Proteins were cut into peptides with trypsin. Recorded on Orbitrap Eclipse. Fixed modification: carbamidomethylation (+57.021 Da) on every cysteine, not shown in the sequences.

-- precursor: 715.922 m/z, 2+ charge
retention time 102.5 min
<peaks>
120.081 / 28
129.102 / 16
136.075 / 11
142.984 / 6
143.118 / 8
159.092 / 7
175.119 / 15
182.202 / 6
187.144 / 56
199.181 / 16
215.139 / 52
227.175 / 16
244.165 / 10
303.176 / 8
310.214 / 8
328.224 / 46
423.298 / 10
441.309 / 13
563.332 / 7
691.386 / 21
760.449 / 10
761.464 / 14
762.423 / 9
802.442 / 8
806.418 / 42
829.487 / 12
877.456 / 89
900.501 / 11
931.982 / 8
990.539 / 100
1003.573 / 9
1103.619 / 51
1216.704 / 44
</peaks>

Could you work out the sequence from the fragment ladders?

Taking the precursor at m/z 715.922 with its charge of 2+, we get a neutral mass of 1429.829 Da.

y fragments, read from the C-terminus, starting with one water and one proton (19.018):
y1 175.119: +156.101 = R
y2 303.176: +128.057 = Q
y4 563.332: +260.156 = a gap, perhaps F + L/I
y5 691.386: +128.054 = Q
y6 806.418: +115.032 = D
y7 877.456: +71.038 = A
y8 990.539: +113.083 = L/I
y9 1103.619: +113.080 = L/I
y10 1216.704: +113.085 = L/I
MH+ exceeds the last y ion by 214.13, corresponding to a gap, perhaps L/I + T

The b series is read from the N-terminus and starts from a proton (1.007):
b2 215.139: +214.132 = a gap, perhaps L/I + T
b3 328.224: +113.085 = L/I
b4 441.309: +113.085 = L/I

Sequence with mass gaps: <gap 214.132>LLLADQ<gap 260.156>QR. L is written for L/I.

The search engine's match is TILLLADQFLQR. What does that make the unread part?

Gap 214.132 -> TI (214.132)
Gap 260.156 -> FL (260.152)
Its calculated mass is 1429.829 Da, and the precursor gives 1429.829.

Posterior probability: 99%
Explained peaks: immonium F = 120.081 | y1 = 175.119 | a2 = 187.144 | int. IL-CO = 199.181 | b2 = 215.139 | int. IL = 227.175 | y2 = 303.176 | b3-H2O = 310.214 | b3 = 328.224 | b4-H2O = 423.298 | b4 = 441.309 | y4 = 563.332 | y5 = 691.386 | y6 = 806.418 | y7 = 877.456 | y8 = 990.539 | y9 = 1103.619 | y10 = 1216.704